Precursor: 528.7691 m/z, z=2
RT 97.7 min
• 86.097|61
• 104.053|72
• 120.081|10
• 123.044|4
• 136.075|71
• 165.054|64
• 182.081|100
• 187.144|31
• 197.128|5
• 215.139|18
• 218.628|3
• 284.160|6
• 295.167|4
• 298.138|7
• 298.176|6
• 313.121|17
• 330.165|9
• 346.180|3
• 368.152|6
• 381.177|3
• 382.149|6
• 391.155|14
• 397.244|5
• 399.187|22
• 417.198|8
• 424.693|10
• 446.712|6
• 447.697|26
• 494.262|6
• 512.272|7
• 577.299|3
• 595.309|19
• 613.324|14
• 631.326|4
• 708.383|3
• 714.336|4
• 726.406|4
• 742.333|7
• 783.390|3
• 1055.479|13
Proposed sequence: TLDSITLMY
Match confidence: almost certain
Precursor error: +2.6 ppm
Matched intensity: 65%
Protein's organism: Homo sapiens
Precursor neutral mass: 1055.524 Da
Labelled peaks:
182.081 → y1
104.053 → immonium M
136.075 → immonium Y
86.097 → immonium L/I
187.144 → a2
399.187 → b4-18
215.139 → b2
313.121 → y2
613.324 → b6-18
330.165 → b3
417.198 → b4
512.272 → b5-18
197.128 → b2-18
631.326 → b6
726.406 → b7-18
346.180 → int. TLM

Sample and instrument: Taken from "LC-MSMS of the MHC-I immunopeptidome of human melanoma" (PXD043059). Species: Homo sapiens. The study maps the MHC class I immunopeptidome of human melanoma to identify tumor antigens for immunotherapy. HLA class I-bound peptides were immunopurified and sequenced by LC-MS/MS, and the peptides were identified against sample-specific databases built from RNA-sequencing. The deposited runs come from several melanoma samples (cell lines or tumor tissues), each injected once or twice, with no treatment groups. Undigested sample; no protease applied. Mass spectrometer used: orbitrap.